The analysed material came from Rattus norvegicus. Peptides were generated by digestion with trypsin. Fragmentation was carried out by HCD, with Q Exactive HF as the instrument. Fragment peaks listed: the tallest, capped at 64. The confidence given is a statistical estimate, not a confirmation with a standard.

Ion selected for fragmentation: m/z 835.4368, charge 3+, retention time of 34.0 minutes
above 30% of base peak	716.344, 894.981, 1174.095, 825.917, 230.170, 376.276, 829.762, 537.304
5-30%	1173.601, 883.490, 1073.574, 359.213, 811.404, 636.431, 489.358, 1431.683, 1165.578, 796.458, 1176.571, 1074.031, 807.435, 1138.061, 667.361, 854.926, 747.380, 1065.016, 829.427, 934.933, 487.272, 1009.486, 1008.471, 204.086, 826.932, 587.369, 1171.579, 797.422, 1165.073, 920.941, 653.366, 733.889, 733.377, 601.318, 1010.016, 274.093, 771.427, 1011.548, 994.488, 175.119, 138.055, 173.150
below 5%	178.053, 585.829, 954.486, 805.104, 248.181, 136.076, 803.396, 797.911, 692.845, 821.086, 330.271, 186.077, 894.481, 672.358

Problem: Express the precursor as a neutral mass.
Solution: It comes to 2503.289 Da, via (m/z − 1.00728) × 3.

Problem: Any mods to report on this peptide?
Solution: Yes. To report: a TMT 6/10/11-plex tag on the N-terminus, a TMT 6/10/11-plex tag on K5, carbamidomethylation on C8, carbamidomethylation on C11 and a TMT 6/10/11-plex tag on K14.

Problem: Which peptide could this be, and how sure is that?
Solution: [TMT6plex]-EQNDK[TMT6plex]PYC[Carbamidomethyl]QSC[Carbamidomethyl]FLK[TMT6plex]
Probability: 99%
Alternatives: none found

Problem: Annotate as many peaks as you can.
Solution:
imm(Y) 136.076
intact tag 230.170
b(1) 359.213
y(1) 376.276
b(2) 487.272
y(2) 489.358
b(5)++ 537.304
b(6)++ 585.829
b(3) 601.318
y(3) 636.431
b(7)++ 667.361
b(4) 716.344
b(8)++ 747.380
y(4) 796.458
b(9)++ 811.404
precursor-H2O+++ 829.427
precursor-NH3+++ 829.762
b(10)++ 854.926
y(5) 883.490
y(10)++ 894.981
b(11)++ 934.933
b(12)++ 1008.471
y(6) 1011.548
b(13)++ 1065.016
y(7) 1171.579
y(9) 1431.683

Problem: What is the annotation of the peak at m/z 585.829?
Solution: m/z 585.829 is identified as b(6)++, representing the first 6 residues (EQNDKP), charge 2+.